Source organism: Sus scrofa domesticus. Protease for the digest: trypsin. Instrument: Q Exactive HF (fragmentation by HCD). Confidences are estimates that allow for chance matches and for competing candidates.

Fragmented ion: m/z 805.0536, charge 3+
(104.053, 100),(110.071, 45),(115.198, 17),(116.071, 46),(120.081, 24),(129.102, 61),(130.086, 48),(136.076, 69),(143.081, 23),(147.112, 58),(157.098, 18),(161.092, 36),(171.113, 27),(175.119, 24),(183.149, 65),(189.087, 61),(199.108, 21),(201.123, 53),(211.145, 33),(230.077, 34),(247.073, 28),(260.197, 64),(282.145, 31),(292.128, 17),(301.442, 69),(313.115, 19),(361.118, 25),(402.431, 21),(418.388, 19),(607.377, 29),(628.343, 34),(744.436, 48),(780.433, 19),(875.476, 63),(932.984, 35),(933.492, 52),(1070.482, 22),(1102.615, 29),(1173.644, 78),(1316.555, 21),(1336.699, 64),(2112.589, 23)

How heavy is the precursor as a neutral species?
2412.139 Da [(m/z − 1.00728) × 3].

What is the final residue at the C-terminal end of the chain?
Lysine, i.e. K.

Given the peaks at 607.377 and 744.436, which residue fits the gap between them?
They sit 137.059 apart, and that matches histidine (H) (residue mass 137.059).

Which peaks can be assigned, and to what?
  147.112 y1
  260.197 y2
  607.377 y5
  744.436 y6
  875.476 y7
  1102.615 y9
  1173.644 y10
  1336.699 y11
  932.984 y16²⁺
  189.087 b2
  129.102 y1-H2O
  130.086 y1-NH3
  161.092 a2
  292.128 a3
  171.113 internal-PT-CO
  199.108 internal-PT
  230.077 internal-DN
  247.073 internal-MD
  361.118 internal-MDN
  104.053 imm(M)
  110.071 imm(H)
  120.081 imm(F)
  136.076 imm(Y)
  933.492 y16²⁺ iso1

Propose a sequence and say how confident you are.
STMDNPTTTQYANLMHSFILK [confident, 99%]

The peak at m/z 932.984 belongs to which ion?
m/z: 932.984 | Ion: y16²⁺ | Description: the last 16 residues (PTTTQYANLMHSFILK), charge 2+

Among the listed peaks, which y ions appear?
y1, y2, y5, y6, y7, y9, y10, y11 and y16.

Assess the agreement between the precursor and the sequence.
Error in ppm: -2.6 (calculated m/z 805.0557).

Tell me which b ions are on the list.
b2.